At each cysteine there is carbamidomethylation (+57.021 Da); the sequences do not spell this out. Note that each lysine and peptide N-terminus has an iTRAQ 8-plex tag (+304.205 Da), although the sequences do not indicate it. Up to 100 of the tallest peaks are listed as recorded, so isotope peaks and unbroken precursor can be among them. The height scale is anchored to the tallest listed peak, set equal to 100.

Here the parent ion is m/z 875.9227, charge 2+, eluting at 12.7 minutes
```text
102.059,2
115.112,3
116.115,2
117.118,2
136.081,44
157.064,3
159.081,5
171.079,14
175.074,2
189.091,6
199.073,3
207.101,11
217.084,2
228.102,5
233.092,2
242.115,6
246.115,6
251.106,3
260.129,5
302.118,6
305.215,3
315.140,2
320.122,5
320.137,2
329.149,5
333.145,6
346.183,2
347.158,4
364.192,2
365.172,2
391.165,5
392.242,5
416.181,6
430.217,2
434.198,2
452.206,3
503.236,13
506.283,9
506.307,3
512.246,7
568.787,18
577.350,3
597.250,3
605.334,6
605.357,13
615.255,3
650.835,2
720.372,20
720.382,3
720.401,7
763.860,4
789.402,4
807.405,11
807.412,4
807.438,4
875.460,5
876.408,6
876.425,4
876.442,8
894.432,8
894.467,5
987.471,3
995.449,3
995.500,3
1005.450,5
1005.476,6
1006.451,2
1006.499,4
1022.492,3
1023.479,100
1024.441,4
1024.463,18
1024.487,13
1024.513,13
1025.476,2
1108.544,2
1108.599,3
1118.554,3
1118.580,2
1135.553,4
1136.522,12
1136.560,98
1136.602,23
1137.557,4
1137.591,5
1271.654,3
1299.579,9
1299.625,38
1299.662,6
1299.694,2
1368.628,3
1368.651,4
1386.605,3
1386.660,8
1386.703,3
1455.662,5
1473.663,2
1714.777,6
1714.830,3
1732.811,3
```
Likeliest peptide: SNVDSSELYSSAST [confident]
Mods: only the fixed ones
Chemical formula: C65[13C]7H115N18[15N]O31
Bonds covered: 12 of 13
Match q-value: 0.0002
Peak labels: reporter = 115.112 | reporter = 116.115 | reporter = 117.118 | y2-18 = 189.091 | y2 = 207.101 | y3-18 = 260.129 | y4-18 = 347.158 | y4 = 365.172 | b1 = 392.242 | y5 = 452.206 | b2 = 506.283 | a3 = 577.350 | y6-18 = 597.250 | b3 = 605.357 | y6 = 615.255 | b4 = 720.382 | b5-18 = 789.402 | b5 = 807.412 | b6 = 894.432 | b7-18 = 1005.476 | b7 = 1023.479 | b7 isotope = 1024.487 | b8-18 = 1118.554 | b8 = 1136.560 | b8 isotope = 1137.557 | b9 = 1299.625 | b10-18 = 1368.651 | b10 = 1386.660 | b11-18 = 1455.662 | b11 = 1473.663

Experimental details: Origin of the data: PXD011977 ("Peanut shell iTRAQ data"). Species of origin: Arachis hypogaea. Recorded for this sample: run type: fraction series; material: shell; extract: high-pH reversed-phase peptide fraction; itraq channels: mixed treatment conditions. The peptides result from digestion with trypsin. Source instrument: TripleTOF 5600.